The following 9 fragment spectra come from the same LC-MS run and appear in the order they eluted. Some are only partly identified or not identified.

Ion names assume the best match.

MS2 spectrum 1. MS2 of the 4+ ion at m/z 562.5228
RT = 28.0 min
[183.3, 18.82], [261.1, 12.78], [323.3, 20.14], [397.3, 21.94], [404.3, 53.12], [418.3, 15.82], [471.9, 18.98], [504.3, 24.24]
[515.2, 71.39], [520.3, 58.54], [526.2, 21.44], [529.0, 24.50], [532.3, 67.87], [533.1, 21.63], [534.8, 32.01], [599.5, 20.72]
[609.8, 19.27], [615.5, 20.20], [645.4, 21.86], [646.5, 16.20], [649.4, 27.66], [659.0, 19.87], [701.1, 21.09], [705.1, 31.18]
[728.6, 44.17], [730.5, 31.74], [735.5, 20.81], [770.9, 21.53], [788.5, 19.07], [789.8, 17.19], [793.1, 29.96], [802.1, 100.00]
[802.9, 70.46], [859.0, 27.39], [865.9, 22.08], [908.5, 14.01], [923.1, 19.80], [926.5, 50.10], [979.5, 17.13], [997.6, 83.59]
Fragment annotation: y4 = 404.3, y5 = 532.3, y6 = 645.4, y6²⁺ = 323.3, y13²⁺ = 730.5, b7 = 788.5, b13²⁺ = 728.6, b14²⁺ = 802.1, b16³⁺ = 615.5, b14-H2O²⁺ = 793.1, b19³⁺ or b6 = 701.1
What it could be:
1. C(cam)TTN(-nh3)KLSEKHEGSFIQGAEK (35%)

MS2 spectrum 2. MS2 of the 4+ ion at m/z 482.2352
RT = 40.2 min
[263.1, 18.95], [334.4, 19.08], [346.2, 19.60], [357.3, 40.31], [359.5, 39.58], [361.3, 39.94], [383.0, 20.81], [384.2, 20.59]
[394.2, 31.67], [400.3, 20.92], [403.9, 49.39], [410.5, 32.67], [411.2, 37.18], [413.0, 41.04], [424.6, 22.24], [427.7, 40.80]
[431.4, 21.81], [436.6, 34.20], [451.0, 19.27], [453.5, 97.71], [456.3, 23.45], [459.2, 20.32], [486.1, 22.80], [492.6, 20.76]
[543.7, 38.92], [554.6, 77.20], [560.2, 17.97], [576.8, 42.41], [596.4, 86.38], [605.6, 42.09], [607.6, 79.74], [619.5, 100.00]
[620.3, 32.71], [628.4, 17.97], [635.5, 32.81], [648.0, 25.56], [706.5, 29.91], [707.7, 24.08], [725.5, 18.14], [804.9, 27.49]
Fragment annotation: y3 = 346.2, y4 = 459.2, y5 = 619.5, y10²⁺ = 628.4, b8²⁺ = 486.1, b9²⁺ = 554.6, y11-H2O²⁺ = 648.0, y14-H2O²⁺ = 804.9, b12-H2O²⁺ = 725.5, b3 or y9³⁺ = 357.3, y5 iso1 = 620.3
What it could be:
1. C(pyrocam)RGKEGWIHTVC(cam)INGR (50%)

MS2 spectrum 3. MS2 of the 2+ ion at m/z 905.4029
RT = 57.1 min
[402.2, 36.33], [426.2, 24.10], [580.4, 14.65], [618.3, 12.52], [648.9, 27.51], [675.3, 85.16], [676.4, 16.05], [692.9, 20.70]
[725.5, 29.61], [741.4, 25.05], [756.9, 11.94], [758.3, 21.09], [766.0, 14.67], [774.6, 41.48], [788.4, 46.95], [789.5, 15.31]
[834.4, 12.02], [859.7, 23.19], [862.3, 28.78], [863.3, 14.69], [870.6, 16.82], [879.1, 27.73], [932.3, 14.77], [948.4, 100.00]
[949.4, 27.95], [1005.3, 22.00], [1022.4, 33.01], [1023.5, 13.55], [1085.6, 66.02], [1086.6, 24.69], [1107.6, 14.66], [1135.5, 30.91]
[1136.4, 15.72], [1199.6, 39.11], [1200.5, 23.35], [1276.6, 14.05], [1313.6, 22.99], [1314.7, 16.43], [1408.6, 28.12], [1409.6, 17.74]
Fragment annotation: y3 = 402.2, y5 = 618.3, y6 = 675.3, y7 = 788.4, y8 = 948.4, y9 = 1085.6, y10 = 1199.6, y11 = 1313.6, y12²⁺ = 692.9, y13²⁺ = 774.6, b3 = 426.2, b7 = 862.3, b8 = 1022.4, b9 = 1135.5, b12 = 1408.6, b8-NH3 = 1005.3, a7 = 834.4, y6 iso1 = 676.4, y7 iso1 = 789.5, b7 iso1 = 863.3, y8 iso1 = 949.4, b8 iso1 = 1023.5, y9 iso1 = 1086.6, b9 iso1 = 1136.4, y10 iso1 = 1200.5, y11 iso1 = 1314.7, b12 iso1 = 1409.6
What it could be:
1. (fo)-SFYANNHC(cam)IGTDLNR (70%)
2. S(fo)FYANNHC(cam)IGTDLNR (15%)
Positional isomers that this scan does not fully resolve.

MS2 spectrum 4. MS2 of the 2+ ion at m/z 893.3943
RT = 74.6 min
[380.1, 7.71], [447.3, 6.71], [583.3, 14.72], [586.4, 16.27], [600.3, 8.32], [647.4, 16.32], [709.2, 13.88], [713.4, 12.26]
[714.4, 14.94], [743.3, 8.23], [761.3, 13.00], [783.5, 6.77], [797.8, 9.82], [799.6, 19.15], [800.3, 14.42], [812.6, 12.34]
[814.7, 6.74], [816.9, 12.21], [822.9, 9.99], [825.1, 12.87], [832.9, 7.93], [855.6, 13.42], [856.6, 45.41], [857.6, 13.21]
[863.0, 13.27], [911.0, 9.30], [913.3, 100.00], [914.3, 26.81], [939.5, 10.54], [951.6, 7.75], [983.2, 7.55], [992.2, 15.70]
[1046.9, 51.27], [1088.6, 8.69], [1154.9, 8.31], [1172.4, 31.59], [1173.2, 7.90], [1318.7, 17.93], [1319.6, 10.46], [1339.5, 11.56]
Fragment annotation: y4 = 447.3, y6 = 647.4, y12 = 1318.7, b5 = 583.3, b6 = 743.3, b7 = 800.3, b8 = 913.3, b12 = 1339.5, y8-H2O = 855.6, b7-NH3 = 783.5, b8 iso1 = 914.3, y12 iso1 = 1319.6
What it could be:
1. C(pyrocam)QPVDC(cam)GIPESIENGK (70%)

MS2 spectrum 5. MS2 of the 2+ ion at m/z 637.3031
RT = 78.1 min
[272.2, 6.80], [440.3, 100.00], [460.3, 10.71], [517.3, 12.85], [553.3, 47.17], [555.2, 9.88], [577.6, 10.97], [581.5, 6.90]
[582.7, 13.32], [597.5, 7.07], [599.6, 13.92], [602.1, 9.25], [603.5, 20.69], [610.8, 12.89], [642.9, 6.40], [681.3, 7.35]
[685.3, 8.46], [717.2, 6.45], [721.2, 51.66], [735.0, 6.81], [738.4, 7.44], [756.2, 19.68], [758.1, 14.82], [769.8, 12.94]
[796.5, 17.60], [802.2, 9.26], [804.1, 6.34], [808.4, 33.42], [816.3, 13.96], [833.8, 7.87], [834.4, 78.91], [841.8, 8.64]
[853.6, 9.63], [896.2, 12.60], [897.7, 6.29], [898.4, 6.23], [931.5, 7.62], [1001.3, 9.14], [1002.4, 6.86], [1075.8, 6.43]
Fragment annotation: y4 = 440.3, y5 = 553.3, y7 = 796.5, b6 = 721.2, b7 = 834.4, b8 = 931.5, b9 = 1002.4, b4-H2O = 460.3, b7-H2O = 816.3
What it could be:
1. (fo)-C(cam)TSTGWIPAPR (85%)
Intensity explained: 50%

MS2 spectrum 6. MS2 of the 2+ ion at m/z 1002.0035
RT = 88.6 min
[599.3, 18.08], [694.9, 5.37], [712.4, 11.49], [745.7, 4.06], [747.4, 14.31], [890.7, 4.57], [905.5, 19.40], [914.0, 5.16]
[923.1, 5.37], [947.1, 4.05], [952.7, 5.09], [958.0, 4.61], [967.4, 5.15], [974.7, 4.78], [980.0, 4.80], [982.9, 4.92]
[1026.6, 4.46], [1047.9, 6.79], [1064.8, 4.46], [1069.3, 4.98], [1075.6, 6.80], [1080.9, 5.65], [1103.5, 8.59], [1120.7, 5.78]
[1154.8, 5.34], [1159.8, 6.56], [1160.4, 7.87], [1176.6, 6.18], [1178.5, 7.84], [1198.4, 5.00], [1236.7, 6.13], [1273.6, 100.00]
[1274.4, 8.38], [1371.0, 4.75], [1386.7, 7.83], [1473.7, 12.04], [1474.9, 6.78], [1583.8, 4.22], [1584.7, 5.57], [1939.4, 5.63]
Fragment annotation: y6 = 747.4, y8 = 905.5, y10 = 1075.6, y11 = 1176.6, y12 = 1273.6, y13 = 1386.7, y14 = 1473.7, b6-H2O = 599.3, b7-H2O = 712.4, b10-H2O = 967.4, y12 iso1 = 1274.4
What it could be:
1. AVMDISLPTGISANEEDLK (90%)
Intensity explained: 57%

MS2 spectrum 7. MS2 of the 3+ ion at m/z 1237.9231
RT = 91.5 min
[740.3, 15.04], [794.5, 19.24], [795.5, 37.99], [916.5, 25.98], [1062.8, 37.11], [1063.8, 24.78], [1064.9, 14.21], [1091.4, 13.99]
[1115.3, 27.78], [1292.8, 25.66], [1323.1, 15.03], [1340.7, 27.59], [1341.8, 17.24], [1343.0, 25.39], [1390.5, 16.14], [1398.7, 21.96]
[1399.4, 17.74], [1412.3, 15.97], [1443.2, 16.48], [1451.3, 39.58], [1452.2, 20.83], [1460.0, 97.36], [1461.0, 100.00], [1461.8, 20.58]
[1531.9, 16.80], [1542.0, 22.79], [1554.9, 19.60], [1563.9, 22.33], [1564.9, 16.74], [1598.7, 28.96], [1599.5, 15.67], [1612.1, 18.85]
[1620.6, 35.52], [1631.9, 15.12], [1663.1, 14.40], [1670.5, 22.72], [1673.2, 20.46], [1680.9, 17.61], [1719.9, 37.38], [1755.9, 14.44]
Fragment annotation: none
What it could be: no peptide assigned

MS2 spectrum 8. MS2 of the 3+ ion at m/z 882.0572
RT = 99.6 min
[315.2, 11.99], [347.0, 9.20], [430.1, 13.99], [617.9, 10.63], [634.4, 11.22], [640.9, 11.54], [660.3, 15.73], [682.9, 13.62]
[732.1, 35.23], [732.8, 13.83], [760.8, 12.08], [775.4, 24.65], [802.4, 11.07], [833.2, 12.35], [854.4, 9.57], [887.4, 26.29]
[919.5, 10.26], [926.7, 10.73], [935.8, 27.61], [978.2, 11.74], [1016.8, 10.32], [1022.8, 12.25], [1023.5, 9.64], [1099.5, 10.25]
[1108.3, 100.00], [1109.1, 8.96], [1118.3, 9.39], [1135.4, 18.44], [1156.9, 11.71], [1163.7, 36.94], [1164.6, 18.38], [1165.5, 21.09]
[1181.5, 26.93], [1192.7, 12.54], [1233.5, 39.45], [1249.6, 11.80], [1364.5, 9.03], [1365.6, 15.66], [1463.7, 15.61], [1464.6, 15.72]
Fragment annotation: y3 = 315.2, y4 = 430.1, y6 = 660.3, y7 = 775.4, y9 = 1023.5, y11 = 1181.5, y12²⁺ = 640.9, b7 = 887.4, b10 = 1233.5, b11 = 1364.5, b11²⁺ = 682.9, b12 = 1463.7, b12²⁺ = 732.1, b13²⁺ = 760.8, b16²⁺ = 935.8, b19²⁺ = 1108.3, b20²⁺ = 1165.5, b22²⁺ = 1249.6, b14-H2O²⁺ = 802.4, b12 iso1 = 1464.6
What it could be:
1. LLNNW(diox)DVC(cam)ADMVGTFTDTEDPAK (35%)

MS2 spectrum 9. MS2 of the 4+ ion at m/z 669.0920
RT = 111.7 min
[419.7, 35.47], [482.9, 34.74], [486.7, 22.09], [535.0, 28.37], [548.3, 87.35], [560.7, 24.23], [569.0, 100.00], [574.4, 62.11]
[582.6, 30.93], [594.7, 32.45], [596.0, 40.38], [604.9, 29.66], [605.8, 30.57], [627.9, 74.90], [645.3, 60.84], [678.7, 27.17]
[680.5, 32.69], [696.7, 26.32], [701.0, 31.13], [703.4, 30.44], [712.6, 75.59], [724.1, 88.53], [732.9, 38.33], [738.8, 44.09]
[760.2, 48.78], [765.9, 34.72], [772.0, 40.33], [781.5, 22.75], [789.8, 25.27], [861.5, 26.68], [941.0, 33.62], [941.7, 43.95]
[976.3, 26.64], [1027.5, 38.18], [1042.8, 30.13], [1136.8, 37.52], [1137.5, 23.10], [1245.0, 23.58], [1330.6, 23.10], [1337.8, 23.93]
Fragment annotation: y5 = 574.4, y6 = 645.3, y10 = 1137.5, y12 = 1337.8, y14²⁺ = 789.8, y17²⁺ = 976.3, b9²⁺ = 548.3, b10²⁺ = 604.9, b12²⁺ = 712.6, b16²⁺ = 941.7, b18³⁺ = 701.0, b19³⁺ = 738.8, b20³⁺ = 772.0
What it could be:
1. LKHELTDEELQSLFTN(-nh3)FANVVDK (50%)
2. LKHELTDEELQ(-nh3)SLFTNFANVVDK (20%)
Positional isomers that this scan does not fully resolve.

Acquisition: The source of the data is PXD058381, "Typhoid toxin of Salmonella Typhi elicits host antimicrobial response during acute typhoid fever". This one is from Homo sapiens. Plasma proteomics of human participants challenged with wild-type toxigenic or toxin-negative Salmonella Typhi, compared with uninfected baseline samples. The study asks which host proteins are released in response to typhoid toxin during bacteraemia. Sample details: material: blood plasma, immunodepleted of 14 abundant proteins. Digested with trypsin. MS/MS on LTQ Orbitrap Elite, fragmentation by CID. The fragment scans are low resolution (about ±0.5 m/z).